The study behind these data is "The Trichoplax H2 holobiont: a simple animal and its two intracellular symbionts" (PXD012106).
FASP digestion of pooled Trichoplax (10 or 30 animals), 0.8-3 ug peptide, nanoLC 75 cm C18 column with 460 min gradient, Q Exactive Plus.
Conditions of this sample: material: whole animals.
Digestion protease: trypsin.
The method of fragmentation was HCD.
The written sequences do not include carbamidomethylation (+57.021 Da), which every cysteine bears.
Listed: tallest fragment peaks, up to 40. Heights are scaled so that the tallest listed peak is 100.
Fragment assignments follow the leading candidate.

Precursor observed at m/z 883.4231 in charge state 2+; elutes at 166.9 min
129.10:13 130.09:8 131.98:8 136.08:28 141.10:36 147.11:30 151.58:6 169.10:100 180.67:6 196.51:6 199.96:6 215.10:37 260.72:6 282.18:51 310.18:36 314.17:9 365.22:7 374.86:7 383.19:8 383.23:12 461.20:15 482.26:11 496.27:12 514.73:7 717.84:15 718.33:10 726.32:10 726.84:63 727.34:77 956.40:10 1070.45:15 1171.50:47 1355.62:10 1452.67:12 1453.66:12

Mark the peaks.
129.10 is y1-H2O, 130.09 is y1-NH3, 136.08 is imm(Y), 141.10 is internal-PA-CO, 147.11 is y1, 169.10 is internal-PA, 215.10 is b2, 282.18 is internal-PAI, 310.18 is y2, 314.17 is b3, 383.23 is internal-PAIT, 482.26 is b5, 717.84 is y13-H2O 2+, 718.33 is y13-NH3 2+, 726.32 is y6, 726.84 is y13 2+, 727.34 is y13 2+ 13C, 956.40 is y8, 1070.45 is y9, 1171.50 is y10, 1355.62 is y12, 1452.67 is y13

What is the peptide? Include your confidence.
1. VDVPAITNTECNAAYK (0.99)

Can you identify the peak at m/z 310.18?
The peak at m/z 310.18 comes from y2, that is, the last 2 residues (YK), charge 1+.